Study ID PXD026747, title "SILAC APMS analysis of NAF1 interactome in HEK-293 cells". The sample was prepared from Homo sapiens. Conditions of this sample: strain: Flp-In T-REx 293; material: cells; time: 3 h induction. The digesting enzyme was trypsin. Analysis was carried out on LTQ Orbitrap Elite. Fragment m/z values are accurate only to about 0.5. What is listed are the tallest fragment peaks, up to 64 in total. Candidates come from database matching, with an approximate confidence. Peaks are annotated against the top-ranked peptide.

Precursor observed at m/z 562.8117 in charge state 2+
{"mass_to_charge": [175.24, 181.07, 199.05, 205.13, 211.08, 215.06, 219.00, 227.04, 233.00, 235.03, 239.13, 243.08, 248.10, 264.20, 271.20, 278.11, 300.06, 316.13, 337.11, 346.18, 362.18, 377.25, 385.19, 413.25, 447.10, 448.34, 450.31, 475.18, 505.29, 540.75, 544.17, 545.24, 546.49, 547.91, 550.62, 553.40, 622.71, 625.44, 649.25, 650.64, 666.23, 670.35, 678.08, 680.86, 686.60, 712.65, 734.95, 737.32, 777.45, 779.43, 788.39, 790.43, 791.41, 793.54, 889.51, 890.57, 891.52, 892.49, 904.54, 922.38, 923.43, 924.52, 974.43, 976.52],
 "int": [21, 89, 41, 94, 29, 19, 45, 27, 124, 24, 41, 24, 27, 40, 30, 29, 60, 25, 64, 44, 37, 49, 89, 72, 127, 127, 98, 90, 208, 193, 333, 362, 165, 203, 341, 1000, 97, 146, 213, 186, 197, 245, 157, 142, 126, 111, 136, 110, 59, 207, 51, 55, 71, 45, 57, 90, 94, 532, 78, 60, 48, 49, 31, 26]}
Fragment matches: 205.13 -> a2; 215.06 -> b2-18; 233.00 -> b2; 248.10 -> y2-18; 337.11 -> y3; 346.18 -> b3; 447.10 -> y8^2 or a4; 450.31 -> y4; 475.18 -> b4; 544.17 -> b5-18; 553.40 -> prec-18^2; 779.43 -> y7; 788.39 -> b7; 892.49 -> y8; 974.43 -> b9
Candidate: TMLESLIADK(+4.03), 99%
Modified residues: a SILAC label on K10; Formula: C48H81[2H]4N11O17S; Precursor mass error: -0.7 ppm; Intensity explained: 36%; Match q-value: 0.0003